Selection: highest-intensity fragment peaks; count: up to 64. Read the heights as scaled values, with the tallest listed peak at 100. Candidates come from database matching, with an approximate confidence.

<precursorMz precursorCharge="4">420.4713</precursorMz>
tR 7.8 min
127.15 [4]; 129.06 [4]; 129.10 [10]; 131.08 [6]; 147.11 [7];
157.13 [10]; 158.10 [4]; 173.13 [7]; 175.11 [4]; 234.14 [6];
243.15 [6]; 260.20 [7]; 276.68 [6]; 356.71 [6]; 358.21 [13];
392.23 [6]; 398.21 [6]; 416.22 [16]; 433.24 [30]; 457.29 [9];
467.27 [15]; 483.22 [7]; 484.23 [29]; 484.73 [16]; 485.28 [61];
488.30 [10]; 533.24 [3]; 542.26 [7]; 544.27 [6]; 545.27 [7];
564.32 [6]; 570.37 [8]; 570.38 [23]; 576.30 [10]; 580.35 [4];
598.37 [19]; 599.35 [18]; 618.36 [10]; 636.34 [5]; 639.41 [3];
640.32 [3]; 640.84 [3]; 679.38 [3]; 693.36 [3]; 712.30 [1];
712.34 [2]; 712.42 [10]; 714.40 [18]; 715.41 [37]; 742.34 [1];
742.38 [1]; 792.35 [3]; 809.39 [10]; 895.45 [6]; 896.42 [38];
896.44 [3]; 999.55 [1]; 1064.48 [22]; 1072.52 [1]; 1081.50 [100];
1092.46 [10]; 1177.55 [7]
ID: LRQSLNASAEDRYR
How sure: 90%
PTMs: none
Elemental formula: C69H115N25O24
Share of listed intensity explained: 52%
Backbone bonds with an ion: 5 of 13
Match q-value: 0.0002
Neutral mass: 1677.856 Da
Order not shown by the fragments: L1-S4, A9-R14
Explained peaks: y6 809.39; y7 896.42; y8^2 484.23; y9 1081.50; b4 485.28; b4^2 243.15; b5 598.37; b6 712.42; b6^2 356.71; b7^2 392.23; y6-NH3 792.35; y9-NH3 1064.48; y10-NH3 1177.55; b4-H2O 467.27; b4-H2O^2 234.14; b5-H2O 580.35; a4 457.29; a5 570.37; p-NH3^4 416.22

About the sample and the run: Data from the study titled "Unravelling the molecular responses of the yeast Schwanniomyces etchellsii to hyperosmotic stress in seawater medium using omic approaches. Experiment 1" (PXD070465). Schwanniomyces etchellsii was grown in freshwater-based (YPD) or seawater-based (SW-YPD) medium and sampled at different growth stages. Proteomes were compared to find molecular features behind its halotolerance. Sample conditions: organism: Schwanniomyces etchellsii; strain: CECT 11406; material: yeast cells. Enzyme: trypsin. Run on TripleTOF 6600+.